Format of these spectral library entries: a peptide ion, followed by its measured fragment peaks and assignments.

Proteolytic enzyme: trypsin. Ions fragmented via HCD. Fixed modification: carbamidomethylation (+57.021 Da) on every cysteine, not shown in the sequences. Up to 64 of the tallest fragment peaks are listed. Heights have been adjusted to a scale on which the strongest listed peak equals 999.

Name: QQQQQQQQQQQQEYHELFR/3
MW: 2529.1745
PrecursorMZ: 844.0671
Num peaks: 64
167.034 40
168.065 104
175.119 59 y1
186.076 78
204.086 353
211.118 34
212.103 34
222.087 36
223.071 36
227.729 105
227.745 999
239.113 119 b2-H2O
240.097 308 b2-NH3
257.124 170 b2
274.092 276
292.102 62
322.187 49 y2
350.144 39
351.130 97
366.139 96
367.171 61 b3-H2O
368.155 157 b3-NH3
385.182 93 b3
435.270 70 y3
462.161 41
479.187 45
495.230 62 b4-H2O
496.213 101 b4-NH3
513.240 33 b4
564.312 44 y4
607.247 36
624.272 50 b5-NH3
685.345 61
701.369 63 y5
710.330 33
748.409 34
752.337 43 b6-NH3
753.351 37 y11++
759.020 33
809.061 39
817.386 37 y12++
832.388 40
832.719 75
838.060 269 precursor-H2O+++
864.434 85 y6
872.908 40 y13-NH3++
881.408 43 y13++
936.934 64 y14-NH3++
945.444 49 y14++
960.490 46
993.471 50 y7
1000.967 51 y15-NH3++
1009.470 48 y15++
1056.502 62
1064.994 38 y16-NH3++
1074.005 48
1121.534 47 y8
1137.524 37 y17++
1213.098 96
1213.595 197
1249.589 36 y9
1250.598 38 y9 isotope
1370.690 43
1377.654 38 y10
How sure: 99%